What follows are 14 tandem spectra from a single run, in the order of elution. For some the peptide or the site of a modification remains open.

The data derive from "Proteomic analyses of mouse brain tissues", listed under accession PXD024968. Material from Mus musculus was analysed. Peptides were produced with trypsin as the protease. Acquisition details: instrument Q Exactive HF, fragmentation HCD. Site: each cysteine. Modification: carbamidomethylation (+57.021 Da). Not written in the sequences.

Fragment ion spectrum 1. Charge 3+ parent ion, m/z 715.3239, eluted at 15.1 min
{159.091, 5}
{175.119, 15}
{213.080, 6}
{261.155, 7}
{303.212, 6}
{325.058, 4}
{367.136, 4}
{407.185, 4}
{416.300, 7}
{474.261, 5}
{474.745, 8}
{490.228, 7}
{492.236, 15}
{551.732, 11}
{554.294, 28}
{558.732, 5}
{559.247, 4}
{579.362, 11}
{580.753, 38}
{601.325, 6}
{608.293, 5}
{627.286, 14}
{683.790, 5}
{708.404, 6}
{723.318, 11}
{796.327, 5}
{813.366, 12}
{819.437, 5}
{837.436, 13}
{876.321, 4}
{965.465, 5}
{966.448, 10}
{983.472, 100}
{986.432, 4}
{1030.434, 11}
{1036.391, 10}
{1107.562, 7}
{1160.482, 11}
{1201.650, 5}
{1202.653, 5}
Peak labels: nothing assigned
Peptide candidates: no reliable match

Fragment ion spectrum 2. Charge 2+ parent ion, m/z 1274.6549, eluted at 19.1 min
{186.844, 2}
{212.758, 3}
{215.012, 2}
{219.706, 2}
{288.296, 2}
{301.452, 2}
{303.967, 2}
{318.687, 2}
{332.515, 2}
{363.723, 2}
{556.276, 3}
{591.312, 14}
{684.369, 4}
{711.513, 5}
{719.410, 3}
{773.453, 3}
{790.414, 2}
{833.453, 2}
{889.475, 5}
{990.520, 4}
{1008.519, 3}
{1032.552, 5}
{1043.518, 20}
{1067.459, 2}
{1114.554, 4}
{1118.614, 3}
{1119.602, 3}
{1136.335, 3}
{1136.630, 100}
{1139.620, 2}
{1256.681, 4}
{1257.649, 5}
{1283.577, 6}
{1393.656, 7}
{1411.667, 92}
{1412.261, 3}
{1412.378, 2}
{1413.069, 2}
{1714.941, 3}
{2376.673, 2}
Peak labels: nothing assigned
Peptide candidates: unknown

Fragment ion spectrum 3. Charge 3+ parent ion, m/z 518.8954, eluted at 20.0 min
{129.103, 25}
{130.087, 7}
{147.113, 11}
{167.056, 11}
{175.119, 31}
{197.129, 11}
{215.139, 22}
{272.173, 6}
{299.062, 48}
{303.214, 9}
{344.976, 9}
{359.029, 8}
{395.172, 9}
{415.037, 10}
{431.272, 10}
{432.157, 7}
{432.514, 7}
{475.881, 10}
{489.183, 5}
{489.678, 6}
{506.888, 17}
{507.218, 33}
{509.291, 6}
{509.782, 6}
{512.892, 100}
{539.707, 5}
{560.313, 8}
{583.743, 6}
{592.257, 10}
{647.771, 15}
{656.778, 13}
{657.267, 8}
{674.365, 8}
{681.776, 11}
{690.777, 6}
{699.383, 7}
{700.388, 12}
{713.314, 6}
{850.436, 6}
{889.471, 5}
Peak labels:
175.12 → y1 +R
303.21 → y2 +K
431.27 → y3 +Q
560.31 → y4 +E
674.37 → y5 +N
592.26 → y9^2
395.17 → y9^3
656.78 → y10^2 +E
713.31 → y11^2 +L
475.88 → y11^3
690.78 → b11^2
583.74 → y9-NH3^2
647.77 → y10-H2O^2
681.78 → b11-H2O^2
215.14 → a2
512.89 → parent-H2O^3
Peptide candidates:
  ELENEVENEQKR with a calcium ion in place of two protons (+37.947 Da) (unlocalised) (prob. 0.90)

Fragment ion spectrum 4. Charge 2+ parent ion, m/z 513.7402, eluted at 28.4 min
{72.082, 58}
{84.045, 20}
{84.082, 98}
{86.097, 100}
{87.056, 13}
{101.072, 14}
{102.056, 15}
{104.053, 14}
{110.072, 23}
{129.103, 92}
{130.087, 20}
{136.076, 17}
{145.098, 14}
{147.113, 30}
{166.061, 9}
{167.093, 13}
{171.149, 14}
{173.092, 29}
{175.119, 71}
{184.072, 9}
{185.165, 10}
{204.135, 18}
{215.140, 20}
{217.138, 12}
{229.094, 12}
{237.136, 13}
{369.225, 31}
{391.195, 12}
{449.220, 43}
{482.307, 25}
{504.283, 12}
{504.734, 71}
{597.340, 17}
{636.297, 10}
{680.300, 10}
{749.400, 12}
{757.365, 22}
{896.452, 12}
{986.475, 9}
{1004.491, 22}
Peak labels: nothing assigned
Peptide candidates: no confident match

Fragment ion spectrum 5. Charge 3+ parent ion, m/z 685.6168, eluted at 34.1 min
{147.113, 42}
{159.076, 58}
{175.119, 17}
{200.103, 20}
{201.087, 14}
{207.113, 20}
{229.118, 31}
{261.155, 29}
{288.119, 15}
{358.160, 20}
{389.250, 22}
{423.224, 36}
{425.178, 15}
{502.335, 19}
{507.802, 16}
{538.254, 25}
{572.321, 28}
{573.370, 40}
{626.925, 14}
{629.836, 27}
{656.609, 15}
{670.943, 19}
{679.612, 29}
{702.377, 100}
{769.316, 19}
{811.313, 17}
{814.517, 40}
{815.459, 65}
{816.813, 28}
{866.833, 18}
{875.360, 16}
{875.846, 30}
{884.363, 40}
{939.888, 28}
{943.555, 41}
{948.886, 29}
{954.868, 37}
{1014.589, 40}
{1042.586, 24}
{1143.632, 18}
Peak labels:
147.11 → y1 +K
423.22 → y3 +FE
538.25 → y4 +D
769.32 → y12^2
884.36 → y14^2 +TE
948.89 → y15^2 +E
656.61 → y16^3 +A
159.08 → b2 +SA
288.12 → b3 +E
816.81 → b14^2
954.87 → b16^2 +FE
875.36 → y14-H2O^2
875.85 → y14-NH3^2
939.89 → y15-H2O^2
679.61 → parent-H2O^3
Peptide candidates:
  SAETEKEMANMKEDFEK + a calcium ion in place of two protons (+37.947 Da) (site open) (prob. 0.40)
  other (prob. 0.60)

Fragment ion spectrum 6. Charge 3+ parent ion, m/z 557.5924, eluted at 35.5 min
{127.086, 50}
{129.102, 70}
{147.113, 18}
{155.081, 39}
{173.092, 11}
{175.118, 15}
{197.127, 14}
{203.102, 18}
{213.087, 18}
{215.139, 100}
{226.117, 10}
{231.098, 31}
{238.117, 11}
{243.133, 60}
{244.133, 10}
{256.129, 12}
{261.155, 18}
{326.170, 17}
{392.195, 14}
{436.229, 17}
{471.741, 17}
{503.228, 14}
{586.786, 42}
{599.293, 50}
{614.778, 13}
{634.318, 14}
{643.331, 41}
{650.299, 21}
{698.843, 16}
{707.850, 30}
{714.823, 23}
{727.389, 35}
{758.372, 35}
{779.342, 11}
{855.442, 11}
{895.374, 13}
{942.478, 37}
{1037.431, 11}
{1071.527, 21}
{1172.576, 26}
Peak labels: nothing assigned
Peptide candidates: no reliable match

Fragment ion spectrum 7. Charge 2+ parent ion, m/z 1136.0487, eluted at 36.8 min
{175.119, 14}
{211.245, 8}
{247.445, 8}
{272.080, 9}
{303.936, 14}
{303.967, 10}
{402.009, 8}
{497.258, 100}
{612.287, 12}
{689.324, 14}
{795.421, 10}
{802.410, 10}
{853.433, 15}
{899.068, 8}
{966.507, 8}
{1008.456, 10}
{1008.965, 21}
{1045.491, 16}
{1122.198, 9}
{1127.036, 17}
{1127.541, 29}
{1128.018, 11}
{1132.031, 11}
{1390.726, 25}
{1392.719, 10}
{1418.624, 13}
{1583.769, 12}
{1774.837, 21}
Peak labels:
175.12 → y1 +R
497.26 → y4 +HAN
612.29 → y5 +S(+27.99)
853.43 → y7 +QL
966.51 → y8 +I
689.32 → b6
802.41 → b7 +L
1045.49 → b9 +NE
1774.84 → b15
1127.04 → parent-H2O^2
1127.54 → parent-NH3^2
Peptide candidates:
  KKMEGDLNEMEIQLS(+27.99)HANR (prob. 0.35)
  other (prob. 0.65)

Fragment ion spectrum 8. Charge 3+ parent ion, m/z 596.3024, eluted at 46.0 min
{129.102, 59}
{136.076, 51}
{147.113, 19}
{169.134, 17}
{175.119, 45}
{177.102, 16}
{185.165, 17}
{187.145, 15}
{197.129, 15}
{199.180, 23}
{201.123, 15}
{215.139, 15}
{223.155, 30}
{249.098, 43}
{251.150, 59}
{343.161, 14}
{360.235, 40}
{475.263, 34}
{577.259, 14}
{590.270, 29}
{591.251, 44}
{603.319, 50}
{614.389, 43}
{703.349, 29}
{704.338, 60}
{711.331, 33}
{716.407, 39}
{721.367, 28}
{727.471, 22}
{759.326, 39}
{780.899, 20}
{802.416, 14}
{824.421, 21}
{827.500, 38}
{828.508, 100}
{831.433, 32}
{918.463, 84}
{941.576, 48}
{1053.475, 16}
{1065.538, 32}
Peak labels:
175.12 → y1 +R
360.24 → y3 +GK
475.26 → y4 +D
603.32 → y5 +Q
716.41 → y6 +L
831.43 → y7 +D
918.46 → y8 +S
1065.54 → y9 +F
704.34 → y12^2 +DNL
721.37 → b6
249.10 → b2-NH3
590.27 → b5-H2O
591.25 → b5-NH3
703.35 → b6-H2O
1053.48 → b9-NH3
223.16 → internal HI-CO
251.15 → internal HI
343.16 → internal IDN
Peptide candidates:
  QHIDNLFSDLQDGKR picked at isotope +1 (prob. 0.99)
Share of listed intensity explained: 52% | Organism: Mus musculus

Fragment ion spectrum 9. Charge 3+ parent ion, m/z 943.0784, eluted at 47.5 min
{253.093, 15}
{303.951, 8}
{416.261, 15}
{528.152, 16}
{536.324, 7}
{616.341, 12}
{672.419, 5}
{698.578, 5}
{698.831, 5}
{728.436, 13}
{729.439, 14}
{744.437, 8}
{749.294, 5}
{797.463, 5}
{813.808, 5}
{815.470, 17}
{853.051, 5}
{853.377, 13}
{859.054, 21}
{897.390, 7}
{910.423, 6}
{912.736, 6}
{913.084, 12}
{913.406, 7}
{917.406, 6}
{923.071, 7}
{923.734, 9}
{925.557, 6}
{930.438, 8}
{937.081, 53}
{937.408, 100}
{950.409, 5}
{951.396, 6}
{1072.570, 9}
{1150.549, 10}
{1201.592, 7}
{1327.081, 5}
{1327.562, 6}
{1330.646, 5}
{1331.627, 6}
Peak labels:
416.26 → y3 +LQR
616.34 → y5 +AE
744.44 → y6 +K
815.47 → y7 +A
1072.57 → y9 +QE
1330.65 → y11 +EE
1150.55 → y18^2
859.05 → y20^3 +CD
897.39 → y21^3 +D
253.09 → b2 +HD
528.15 → b4 +CD
910.42 → b7 +LLR
749.29 → b11^2
813.81 → b12^2 +E
1327.08 → b21^2
797.46 → y7-H2O
950.41 → y15-H2O^2
937.08 → parent-H2O^3
937.41 → parent-NH3^3
Peptide candidates:
  HDCDLLREQYEEEQEAKAELQR + a calcium ion in place of two protons (+37.947 Da) (site open) (prob. 0.90)

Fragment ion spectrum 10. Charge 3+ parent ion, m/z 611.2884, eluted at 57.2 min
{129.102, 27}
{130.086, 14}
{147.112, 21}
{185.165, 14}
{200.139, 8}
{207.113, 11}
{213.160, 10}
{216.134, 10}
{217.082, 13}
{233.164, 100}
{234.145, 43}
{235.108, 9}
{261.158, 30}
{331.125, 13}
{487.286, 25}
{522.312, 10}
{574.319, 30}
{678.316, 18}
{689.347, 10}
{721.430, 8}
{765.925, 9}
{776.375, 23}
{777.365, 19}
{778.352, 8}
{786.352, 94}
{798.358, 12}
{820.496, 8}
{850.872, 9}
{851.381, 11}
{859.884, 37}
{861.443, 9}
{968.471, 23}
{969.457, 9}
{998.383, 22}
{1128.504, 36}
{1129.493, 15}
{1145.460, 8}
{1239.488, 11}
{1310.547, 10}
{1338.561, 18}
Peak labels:
147.11 → y1 +K
234.15 → y2 +S
487.29 → y5 +PGV
574.32 → y6 +S
798.36 → y8 +SD(+21.98)
968.47 → y10 +GL
1128.50 → y11 +C
678.32 → y13^2 +NI
786.35 → y15^2 +SE
859.88 → y16^2 +F
261.16 → b2 +IF
129.10 → y1-H2O
130.09 → y1-NH3
216.13 → y2-H2O
850.87 → y16-H2O^2
851.38 → y16-NH3^2
233.16 → a2
207.11 → internal FS-CO
217.08 → internal SE
235.11 → internal FS
331.13 → internal SEN
Peptide candidates:
  IFSENICGLSDSPGVSK and a sodium ion in place of a proton (+21.982 Da), position not fixed by the fragments (prob. 0.90)
Organism: Mus musculus

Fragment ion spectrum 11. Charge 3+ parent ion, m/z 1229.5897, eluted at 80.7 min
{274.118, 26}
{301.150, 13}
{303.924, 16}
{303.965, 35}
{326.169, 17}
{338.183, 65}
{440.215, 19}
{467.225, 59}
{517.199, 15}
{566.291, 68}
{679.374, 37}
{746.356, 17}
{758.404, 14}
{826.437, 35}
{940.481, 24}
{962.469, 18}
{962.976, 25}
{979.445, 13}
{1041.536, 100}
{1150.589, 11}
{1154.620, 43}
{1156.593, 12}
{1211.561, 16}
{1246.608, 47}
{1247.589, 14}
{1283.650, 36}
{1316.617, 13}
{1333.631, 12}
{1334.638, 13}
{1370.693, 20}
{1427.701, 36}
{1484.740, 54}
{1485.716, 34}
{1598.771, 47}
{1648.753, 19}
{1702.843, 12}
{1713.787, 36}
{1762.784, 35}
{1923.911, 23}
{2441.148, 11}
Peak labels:
338.18 → y2 +YR
467.23 → y3 +E
566.29 → y4 +V
679.37 → y5 +I
826.44 → y6 +F
940.48 → y7 +N
1041.54 → y8 +T
1154.62 → y9 +I
1283.65 → y10 +E
1370.69 → y11 +S
1427.70 → y12 +G
1484.74 → y13 +G
1598.77 → y14 +N
1713.79 → y15 +D
1923.91 → y17 +PL
962.47 → y17^2
301.15 → b3 +VSN
758.40 → b7
1246.61 → b11
1333.63 → b12 +S
1648.75 → b14 +WE
1762.78 → b15 +N
1211.56 → y21-H2O^2
1316.62 → b12-NH3
274.12 → internal SW
326.17 → internal PLD
517.20 → internal SWEN
962.98 → y17^2+i
1334.64 → b12+i
Peptide candidates:
  VSNVTKENCTISWENPLDNGGSEITNFIVEYR picked at isotope +1 (prob. 0.98)
Share of listed intensity explained: 83% | Organism: Mus musculus

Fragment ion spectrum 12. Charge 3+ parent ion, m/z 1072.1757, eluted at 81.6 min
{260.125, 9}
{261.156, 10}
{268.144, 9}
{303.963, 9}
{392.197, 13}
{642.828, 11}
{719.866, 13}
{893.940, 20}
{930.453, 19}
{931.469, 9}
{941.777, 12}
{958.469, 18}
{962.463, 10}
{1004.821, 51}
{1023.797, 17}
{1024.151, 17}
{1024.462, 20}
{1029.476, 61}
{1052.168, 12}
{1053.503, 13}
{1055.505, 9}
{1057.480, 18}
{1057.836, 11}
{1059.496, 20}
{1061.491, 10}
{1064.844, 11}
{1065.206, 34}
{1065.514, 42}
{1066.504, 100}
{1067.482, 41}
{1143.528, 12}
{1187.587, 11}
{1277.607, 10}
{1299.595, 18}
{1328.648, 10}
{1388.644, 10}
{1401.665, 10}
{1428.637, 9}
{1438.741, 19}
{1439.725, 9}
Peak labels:
261.16 → y2 +NK
392.20 → y3 +M
1277.61 → y13
1428.64 → y14 +E(+21.98)
1004.82 → y27^3
930.45 → b8
1059.50 → b9 +E
1388.64 → b12 +ISE
893.94 → b15^2 +RLE
1053.50 → b19-NH3^2
1066.50 → parent-NH3^3
260.13 → internal ATS
Peptide candidates:
  SDLSRELEEISERLEEAGGATSAQIEMNK with a sodium ion in place of a proton (+21.982 Da) (unlocalised) (prob. 0.40)
  other (prob. 0.60)

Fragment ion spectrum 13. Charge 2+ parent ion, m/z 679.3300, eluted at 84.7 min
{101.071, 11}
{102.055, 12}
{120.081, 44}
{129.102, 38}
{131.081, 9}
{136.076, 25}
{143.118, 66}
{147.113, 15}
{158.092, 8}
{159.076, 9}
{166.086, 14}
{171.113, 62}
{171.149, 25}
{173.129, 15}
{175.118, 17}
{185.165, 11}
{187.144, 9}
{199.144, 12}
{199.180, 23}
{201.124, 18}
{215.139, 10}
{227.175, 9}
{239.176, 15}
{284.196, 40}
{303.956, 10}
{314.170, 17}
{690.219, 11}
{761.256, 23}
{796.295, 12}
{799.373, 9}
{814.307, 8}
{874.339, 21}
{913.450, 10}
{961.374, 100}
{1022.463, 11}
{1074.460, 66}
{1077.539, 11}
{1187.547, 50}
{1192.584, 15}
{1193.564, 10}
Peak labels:
166.09 → y1 +F
690.22 → y5
761.26 → y6 +A
874.34 → y7 +L
961.37 → y8 +S
1074.46 → y9 +L
1187.55 → y10 +L
171.11 → b2 +AV
284.20 → b3 +L
1077.54 → b10
1192.58 → b11 +D
143.12 → a2
173.13 → internal LS-CO
199.18 → internal LL-CO
201.12 → internal LS
227.18 → internal LL
314.17 → internal LAE
102.06 → imm E
120.08 → imm F
Peptide candidates:
  AVLLSLAEEEDF + a sodium ion in place of a proton (+21.982 Da) (site open) (prob. 0.90)
Organism: Mus musculus

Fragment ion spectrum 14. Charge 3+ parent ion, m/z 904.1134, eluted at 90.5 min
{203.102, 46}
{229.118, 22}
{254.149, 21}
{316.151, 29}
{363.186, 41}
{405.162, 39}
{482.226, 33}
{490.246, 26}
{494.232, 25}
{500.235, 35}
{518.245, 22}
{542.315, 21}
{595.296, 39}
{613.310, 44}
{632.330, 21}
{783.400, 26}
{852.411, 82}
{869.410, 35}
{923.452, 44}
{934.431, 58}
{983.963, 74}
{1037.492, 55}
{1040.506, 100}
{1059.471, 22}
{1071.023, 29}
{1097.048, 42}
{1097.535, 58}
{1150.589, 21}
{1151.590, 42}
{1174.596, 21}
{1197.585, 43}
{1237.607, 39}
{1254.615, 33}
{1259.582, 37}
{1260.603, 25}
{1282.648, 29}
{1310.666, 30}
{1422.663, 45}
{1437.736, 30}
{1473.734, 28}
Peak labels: nothing assigned
Peptide candidates: none found